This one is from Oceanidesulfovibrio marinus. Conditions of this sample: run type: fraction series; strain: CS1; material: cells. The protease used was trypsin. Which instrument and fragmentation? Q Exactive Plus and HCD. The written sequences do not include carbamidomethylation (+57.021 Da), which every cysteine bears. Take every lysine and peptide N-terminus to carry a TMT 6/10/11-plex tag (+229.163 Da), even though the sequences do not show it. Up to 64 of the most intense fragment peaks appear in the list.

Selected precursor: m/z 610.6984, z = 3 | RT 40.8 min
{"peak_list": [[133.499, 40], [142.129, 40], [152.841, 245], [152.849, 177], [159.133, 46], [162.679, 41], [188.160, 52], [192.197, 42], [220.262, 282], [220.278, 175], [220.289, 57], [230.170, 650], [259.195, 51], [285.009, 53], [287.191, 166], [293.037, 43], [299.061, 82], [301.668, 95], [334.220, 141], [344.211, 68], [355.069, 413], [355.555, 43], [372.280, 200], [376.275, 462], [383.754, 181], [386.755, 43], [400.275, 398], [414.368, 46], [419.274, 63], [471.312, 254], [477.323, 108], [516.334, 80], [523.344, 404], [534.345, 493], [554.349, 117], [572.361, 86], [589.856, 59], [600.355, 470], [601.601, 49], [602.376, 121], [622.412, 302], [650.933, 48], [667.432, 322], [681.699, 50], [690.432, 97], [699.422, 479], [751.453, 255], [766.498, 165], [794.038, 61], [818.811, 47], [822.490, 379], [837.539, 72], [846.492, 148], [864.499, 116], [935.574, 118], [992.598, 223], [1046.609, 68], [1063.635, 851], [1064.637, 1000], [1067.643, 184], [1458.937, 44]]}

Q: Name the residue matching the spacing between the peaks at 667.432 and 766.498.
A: The gap is 99.066, which matches valine (V), residue mass 99.068.

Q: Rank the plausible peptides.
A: NPLLVASTDGVGTK
Conf.: very strong, 99%

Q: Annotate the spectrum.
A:
mz,ion
230.170,intact tag
534.345,y3
376.275,y1
667.432,b4
766.498,b5
554.349,b3
477.323,y2
690.432,y5
516.334,y3-H2O
837.539,b6
344.211,b1
Looks chimeric with: GLAEVFK/2 at m/z 611.38, with b2 400.275, b3 471.312, y2 523.344, b4 600.355, y3 622.412, b5 699.422, y4 751.453, y5 822.490, b6 846.492, y6 935.574